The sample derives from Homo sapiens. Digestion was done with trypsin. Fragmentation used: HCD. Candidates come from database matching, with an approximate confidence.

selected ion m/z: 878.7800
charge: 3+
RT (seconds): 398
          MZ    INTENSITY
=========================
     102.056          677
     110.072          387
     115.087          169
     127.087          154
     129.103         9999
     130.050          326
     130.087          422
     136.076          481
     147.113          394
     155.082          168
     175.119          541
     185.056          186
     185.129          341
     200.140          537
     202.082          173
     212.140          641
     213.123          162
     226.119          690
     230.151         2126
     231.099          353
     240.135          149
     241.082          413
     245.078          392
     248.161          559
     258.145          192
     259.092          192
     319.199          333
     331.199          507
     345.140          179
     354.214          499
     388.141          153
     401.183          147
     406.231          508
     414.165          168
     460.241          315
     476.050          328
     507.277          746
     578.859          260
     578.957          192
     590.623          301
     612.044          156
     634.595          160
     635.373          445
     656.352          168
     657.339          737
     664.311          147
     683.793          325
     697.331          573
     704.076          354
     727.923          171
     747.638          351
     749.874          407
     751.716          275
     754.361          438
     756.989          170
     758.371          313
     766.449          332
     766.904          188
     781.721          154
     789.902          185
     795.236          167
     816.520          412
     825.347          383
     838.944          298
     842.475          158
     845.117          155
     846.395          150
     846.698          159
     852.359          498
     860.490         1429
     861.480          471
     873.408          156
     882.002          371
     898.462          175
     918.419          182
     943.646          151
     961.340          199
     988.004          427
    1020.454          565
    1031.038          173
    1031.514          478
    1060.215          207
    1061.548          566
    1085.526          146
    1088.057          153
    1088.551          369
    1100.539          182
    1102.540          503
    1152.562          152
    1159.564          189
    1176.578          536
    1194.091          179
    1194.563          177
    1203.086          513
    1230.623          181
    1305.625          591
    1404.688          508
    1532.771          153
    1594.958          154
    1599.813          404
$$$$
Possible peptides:
1. TKTENSGEALAKVEDSNPQKTSATK [confident]
PTMs: none
Matched intensity: 60%
Bonds covered: 18 of 24
Protein's organism: Homo sapiens
Neutral mass: 2633.318 Da
Stretches of unproven order: T1-K2, S6-A9, S16-N17, P18-Q19
Fragment ions: 102.056 Imm-E, 129.103 y1-H2O, 130.087 y1-NH3, 147.113 y1, 212.140 b2-H2O, 213.123 b2-NH3, 230.151 b2, 248.161 y2, 319.199 y3, 331.199 b3, 345.140 int. TEN, 354.214 int. PQK, 406.231 y4, 414.165 int. DSNP, 460.241 b4, 507.277 y5, 635.373 y6, 656.352 b13-H2O++, 758.371 y14-NH3++, 766.904 y14++, 842.475 y8-H2O, 860.490 y8, 918.419 b9, 1031.038 y20++, 1031.514 b10, 1061.548 y10, 1085.526 b11-NH3, 1088.057 y21++, 1088.551 y21++ M+1, 1102.540 b11, 1152.562 y22++, 1159.564 y11-NH3, 1176.578 y11, 1194.091 b23++, 1194.563 y23-NH3++, 1203.086 y23++, 1230.623 b12, 1305.625 y12, 1404.688 y13, 1532.771 y14